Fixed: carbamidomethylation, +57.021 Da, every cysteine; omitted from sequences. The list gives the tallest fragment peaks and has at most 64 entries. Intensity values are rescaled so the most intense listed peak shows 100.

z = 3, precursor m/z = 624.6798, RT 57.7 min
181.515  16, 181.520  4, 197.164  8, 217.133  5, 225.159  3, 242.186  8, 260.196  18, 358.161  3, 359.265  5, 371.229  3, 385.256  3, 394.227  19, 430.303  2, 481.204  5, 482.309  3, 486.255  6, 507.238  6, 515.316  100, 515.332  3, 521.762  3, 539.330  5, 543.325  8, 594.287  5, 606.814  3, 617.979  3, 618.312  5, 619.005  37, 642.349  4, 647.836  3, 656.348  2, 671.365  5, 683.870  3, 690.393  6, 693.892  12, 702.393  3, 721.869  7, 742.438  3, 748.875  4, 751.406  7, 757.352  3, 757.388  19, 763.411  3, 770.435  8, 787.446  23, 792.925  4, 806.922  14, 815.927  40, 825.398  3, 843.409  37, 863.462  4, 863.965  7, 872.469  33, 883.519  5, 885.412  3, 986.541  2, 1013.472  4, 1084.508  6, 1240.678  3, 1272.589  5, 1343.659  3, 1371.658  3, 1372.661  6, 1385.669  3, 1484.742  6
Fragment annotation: 260.196 (y2), 359.265 (y3), 430.303 (y4), 515.316 (y9 2+), 693.892 (y12 2+), 751.406 (y13 2+), 815.927 (y14 2+), 872.469 (y15 2+), 242.186 (b2), 371.229 (b3), 486.255 (b4), 843.409 (b7), 606.814 (b10 2+), 656.348 (b11 2+), 721.869 (b12 2+), 757.388 (b13 2+), 806.922 (b14 2+), 863.462 (b15 2+), 225.159 (b2-NH3), 825.398 (b7-H2O), 647.836 (b11-NH3 2+), 748.875 (b13-NH3 2+), 619.005 (prec-NH3 3+), 358.161 (int IED), 863.965 (b15 2+ iso1)
Putative peptide: KIEDLEDVRNVMAVLK
Reliability: 99%
PTMs: none
Calculated mass: 1871.0186 Da
Source protein: Dynein gamma chain, flagellar outer arm (ODA2, Q39575)
Residues: 1086-1101
Observed mass: 1871.018 Da
Order not fixed by the main ion series: L5-D7, V8-N10
Probably mixed in: DIHDIYQAGAPFGTPLR (3+), giving 385.256 (y3), 481.204 (b4), 543.325 (y5), 594.287 (b5), 690.393 (y6), 757.352 (b6), 787.446 (y7), 885.412 (b7), 986.541 (y10), 1013.472 (b9), 1084.508 (b10)

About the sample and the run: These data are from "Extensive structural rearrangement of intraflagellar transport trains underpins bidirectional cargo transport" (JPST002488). The sample material stems from Chlamydomonas reinhardtii. The study determines the structure of retrograde intraflagellar transport trains in Chlamydomonas cilia using cryo-electron tomography and in situ cross-linking mass spectrometry. Cilia from a temperature-sensitive dynein-2 mutant, shifted to the restrictive temperature to enrich retrograde trains, were cross-linked with DSSO during deciliation. Size-exclusion fractions of the digest were analysed by LC-MS in two independent preparations. The sample: strain: CC-4422 (dhc1b-3, mt+); genotype: dhc1b-3 temperature-sensitive dynein-2 heavy chain mutant; material: cilia; treatment: 34 °C for 10 hours, in situ DSSO cross-linking; medium: Tris-acetate-phosphate (TAP); extract: DSSO cross-linked peptides, size exclusion chromatography fraction; fraction: SEC C4. The digest was prepared with trypsin. Instrument for these spectra: Orbitrap Eclipse.